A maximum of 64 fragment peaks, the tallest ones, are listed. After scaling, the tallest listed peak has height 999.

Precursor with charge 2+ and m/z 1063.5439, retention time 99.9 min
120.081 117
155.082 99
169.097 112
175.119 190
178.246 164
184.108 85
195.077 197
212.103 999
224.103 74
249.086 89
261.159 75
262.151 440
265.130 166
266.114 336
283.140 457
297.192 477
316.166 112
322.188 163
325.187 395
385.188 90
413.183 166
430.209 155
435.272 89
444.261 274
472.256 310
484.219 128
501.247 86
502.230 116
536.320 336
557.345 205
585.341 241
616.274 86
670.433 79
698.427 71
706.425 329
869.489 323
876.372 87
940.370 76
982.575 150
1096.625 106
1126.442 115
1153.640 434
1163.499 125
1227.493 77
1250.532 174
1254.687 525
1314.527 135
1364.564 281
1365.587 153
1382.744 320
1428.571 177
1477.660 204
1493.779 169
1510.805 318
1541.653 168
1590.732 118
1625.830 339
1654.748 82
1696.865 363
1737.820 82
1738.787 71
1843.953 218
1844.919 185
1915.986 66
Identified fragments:
120.081  F immonium
169.097  int. PA
175.119  y1
184.108  a2
195.077  b2-NH3
212.103  b2
261.159  int. IF
265.130  b3-H2O
266.114  b3-NH3
283.140  b3
316.166  int. PAF
322.188  y2
413.183  b4-NH3
430.209  b4
435.272  y3
484.219  b5-NH3
501.247  b5
502.230  int. PAFAD
536.320  y4
616.274  b6
706.425  y6
869.489  y7
982.575  y8
1096.625  y9
1153.640  y10
1254.687  y11
1382.744  y12
1477.660  b14
1493.779  y13-NH3
1510.805  y13
1625.830  y14
1696.865  y15
Call: NPAFADQQTGNLYGITIFR (90%)
Modifications: none
Monoisotopic mass: 2125.0593 Da
Mass error: +6.6 ppm
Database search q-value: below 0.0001
Observed mass: 2125.073 Da

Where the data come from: Species sampled: Moorella thermoacetica ATCC 39073. Conditions of this sample: strain: ATCC 39073. The proteins had been digested by trypsin. Instrument used: Orbitrap Fusion Lumos. Fragmentation used: HCD.